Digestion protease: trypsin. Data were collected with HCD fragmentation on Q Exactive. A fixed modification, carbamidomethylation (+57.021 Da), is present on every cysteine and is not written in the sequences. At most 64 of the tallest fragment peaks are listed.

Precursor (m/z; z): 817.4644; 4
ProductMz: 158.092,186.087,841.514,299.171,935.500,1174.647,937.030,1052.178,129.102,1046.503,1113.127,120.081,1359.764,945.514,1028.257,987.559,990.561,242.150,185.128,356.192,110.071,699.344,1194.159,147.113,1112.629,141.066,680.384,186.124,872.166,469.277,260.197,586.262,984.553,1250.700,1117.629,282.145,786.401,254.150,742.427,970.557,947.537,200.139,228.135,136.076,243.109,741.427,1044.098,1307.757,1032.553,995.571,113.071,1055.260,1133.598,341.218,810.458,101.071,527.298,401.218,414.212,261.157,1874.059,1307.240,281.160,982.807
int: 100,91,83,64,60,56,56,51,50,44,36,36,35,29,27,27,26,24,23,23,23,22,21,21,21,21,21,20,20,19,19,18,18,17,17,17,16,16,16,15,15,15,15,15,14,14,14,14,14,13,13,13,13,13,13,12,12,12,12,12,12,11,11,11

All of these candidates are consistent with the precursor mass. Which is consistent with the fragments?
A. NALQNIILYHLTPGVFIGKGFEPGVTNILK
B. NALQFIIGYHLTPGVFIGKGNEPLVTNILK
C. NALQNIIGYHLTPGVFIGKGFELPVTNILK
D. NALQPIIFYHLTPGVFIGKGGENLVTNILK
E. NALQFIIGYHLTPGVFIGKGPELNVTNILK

NALQNIILYHLTPGVFIGKGFEPGVTNILK, option A. The counts of b and y ions that match are 19 for A, 5 for B, 7 for C, 6 for D and 6 for E.

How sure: secure, 99%
Fragment ions: a2 158.09, b2 186.09, y8 841.51, b3 299.17, y11 1174.65, y18++ 937.03, y1-H2O 129.10, y21++ isotope 1113.13, F immonium 120.08, y13 1359.76, y19++ 987.56, internal LQ 242.15, internal AL 185.13, internal LQN 356.19, H immonium 110.07, y22++ 1194.16, y1 147.11, y21++ 1112.63, y13++ 680.38, internal GK 186.12, internal LQNI 469.28, y2 260.20, y23++ 1250.70, y10 1117.63, b3-NH3 282.15, internal PGV 254.15, y9 970.56, y26+++ 947.54, internal NI-CO 200.14, internal NI 228.14, Y immonium 136.08, internal QN 243.11, y20++ 1044.10, internal NII 341.22, y15++ 810.46, Q immonium 101.07, internal ILYH 527.30, internal PGVF 401.22, internal LYH 414.21, y24++ 1307.24, b3-H2O 281.16